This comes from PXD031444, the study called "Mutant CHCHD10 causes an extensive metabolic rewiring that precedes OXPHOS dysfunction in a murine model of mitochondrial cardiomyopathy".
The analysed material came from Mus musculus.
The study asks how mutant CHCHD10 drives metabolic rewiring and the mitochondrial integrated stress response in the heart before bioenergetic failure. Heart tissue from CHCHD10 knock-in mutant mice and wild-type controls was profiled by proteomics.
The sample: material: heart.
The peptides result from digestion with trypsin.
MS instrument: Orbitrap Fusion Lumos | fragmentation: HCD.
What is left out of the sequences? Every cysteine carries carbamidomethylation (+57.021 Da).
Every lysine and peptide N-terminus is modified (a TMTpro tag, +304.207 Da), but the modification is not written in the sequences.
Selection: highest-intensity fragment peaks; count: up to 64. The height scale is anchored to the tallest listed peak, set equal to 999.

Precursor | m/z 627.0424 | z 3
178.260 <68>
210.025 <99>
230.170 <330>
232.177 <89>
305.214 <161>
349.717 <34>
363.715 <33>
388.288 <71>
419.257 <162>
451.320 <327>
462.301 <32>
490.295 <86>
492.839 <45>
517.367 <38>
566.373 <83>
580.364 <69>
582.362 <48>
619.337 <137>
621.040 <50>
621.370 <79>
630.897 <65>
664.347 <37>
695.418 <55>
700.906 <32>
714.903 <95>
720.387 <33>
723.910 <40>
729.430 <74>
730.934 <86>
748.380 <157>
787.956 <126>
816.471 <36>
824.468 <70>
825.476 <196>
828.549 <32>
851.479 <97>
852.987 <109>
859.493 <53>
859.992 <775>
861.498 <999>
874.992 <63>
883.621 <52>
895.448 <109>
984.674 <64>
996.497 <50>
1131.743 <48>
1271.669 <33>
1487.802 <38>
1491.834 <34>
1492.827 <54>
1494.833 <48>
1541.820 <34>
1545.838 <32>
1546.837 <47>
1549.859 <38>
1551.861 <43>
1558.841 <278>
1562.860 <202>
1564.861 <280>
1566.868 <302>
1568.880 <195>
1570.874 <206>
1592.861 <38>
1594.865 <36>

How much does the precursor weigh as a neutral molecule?
The value is 1878.105 Da, the product of (m/z − 1.00728) and 3.

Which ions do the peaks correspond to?
mz,ion
451.320,y1
419.257,b1
305.214,intact tag
748.380,b4
619.337,b3
895.448,b5
714.903,b7++
730.934,y7++
490.295,b2
566.373,y4++
621.370,precursor-NH3+++
630.897,y5++
984.674,y3
695.418,y6++
883.621,y2
621.040,precursor-H2O+++
996.497,b6
1131.743,y4
492.839,y3++
720.387,a4
462.301,a2

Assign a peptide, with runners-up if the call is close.
NAEEFTKK
Conf.: 99%